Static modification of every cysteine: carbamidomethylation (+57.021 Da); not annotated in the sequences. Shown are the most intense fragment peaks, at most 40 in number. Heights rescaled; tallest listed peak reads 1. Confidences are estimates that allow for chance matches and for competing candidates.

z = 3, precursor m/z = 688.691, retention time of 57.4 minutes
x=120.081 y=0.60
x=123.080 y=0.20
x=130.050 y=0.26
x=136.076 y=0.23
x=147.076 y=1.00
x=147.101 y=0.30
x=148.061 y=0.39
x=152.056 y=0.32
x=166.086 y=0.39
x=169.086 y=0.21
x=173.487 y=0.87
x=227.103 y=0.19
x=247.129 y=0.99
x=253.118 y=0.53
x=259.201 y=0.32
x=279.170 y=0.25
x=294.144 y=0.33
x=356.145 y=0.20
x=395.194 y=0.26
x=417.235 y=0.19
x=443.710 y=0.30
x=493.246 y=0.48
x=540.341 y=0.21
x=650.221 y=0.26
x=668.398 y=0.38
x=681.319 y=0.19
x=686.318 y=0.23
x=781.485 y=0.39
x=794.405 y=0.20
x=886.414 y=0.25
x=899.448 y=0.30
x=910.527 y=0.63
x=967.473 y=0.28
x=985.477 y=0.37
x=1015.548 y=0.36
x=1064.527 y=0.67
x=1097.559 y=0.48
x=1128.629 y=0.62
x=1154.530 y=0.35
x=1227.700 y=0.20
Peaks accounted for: 147.076 [y1] | 294.144 [y2] | 395.194 [y3] | 686.318 [y5] | 1154.530 [y9] | 540.341 [b5] | 668.398 [b6] | 781.485 [b7] | 910.527 [b8] | 130.050 [y1-NH3] | 356.145 [internal-EPE] | 120.081 [Imm-F] | 136.076 [Imm-Y]
Candidate sequences:
#1 ALLELQLEPEELYQTFQ (prob. 99%)
Mods: none | Observed mass: 2063.051 Da | Peptide ends: one end was not made by the enzyme

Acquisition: The sample was obtained from Homo sapiens. Conditions of this sample: strain: SH-SY5Y; material: conditioned culture medium (secretome); genotype: wild type; medium: serum-free RPMI. Cleaved with trypsin. Tandem mass spectra were obtained on Orbitrap Fusion by means of HCD fragmentation.